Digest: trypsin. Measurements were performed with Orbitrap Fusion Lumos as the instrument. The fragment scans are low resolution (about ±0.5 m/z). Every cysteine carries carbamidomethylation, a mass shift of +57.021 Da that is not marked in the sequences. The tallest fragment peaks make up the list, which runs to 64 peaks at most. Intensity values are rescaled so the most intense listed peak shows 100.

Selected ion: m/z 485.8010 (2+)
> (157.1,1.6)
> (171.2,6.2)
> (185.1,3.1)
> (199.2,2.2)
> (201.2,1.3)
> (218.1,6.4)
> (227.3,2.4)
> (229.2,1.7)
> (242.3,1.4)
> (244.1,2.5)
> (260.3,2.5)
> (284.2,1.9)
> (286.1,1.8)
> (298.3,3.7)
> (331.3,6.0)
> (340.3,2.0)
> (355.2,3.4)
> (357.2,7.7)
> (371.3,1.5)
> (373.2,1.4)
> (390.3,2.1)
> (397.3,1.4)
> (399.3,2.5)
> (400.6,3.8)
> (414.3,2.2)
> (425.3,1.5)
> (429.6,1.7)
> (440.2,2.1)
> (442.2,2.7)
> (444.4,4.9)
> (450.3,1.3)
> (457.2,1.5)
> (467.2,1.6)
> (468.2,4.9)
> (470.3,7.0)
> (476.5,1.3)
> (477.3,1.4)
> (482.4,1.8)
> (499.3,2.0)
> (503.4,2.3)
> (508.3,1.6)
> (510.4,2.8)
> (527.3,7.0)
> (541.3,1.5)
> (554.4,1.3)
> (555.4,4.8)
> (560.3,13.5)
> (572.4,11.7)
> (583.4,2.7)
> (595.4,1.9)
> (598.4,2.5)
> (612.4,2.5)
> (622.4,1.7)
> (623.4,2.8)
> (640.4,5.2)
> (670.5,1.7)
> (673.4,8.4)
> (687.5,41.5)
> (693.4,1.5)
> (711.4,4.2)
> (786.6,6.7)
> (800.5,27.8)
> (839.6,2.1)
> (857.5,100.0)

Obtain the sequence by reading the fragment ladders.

A precursor at m/z 485.8010 with charge 2+ means a neutral mass of 969.587 Da.

y series, reading in from the C-terminus, initial value water plus a proton (19.018):
y2 218.1: +199.1 = a gap that could be A + K/Q
y3 331.3: +113.2 = L/I
y4 444.4: +113.1 = L/I
y5 572.4: +128.0 = K/Q
y6 687.5: +115.1 = D
y7 800.5: +113.0 = L/I
y8 857.5: +57.0 = G
Spacing between the final y ion and MH+: 113.1 = L/I

Stepping through the b ions from the N-terminus, beginning from a proton (1.007):
b2 171.2: +170.2 = a gap that could be A + V, or G + L/I
b4 399.3: +228.1 = a gap that could be D + L/I, or E + V, or M + P, or N + N
b5 527.3: +128.0 = K/Q
b6 640.4: +113.1 = L/I
Whole peptide (MH+, less water) minus the last b ion: 312.2 = a gap consistent with R + R

From these steps alone: LGLD(K/Q)LL<199.1>. Each L may be isoleucine.

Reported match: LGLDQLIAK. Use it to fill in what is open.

199.1: AK, 199.132 by calculation
Its calculated mass is 969.586 Da, and the precursor gives 969.587.

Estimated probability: 0.98
Ions assigned:
857.5  y8
687.5  y6
800.5  y7
572.4  y5
527.3  b5
218.1  y2
171.2  b2
331.3  y3
640.4  b6
444.4  y4
555.4  y5-17
623.4  b6-17
510.4  b5-17
612.4  a6
399.3  b4
839.6  y8-18
499.3  a5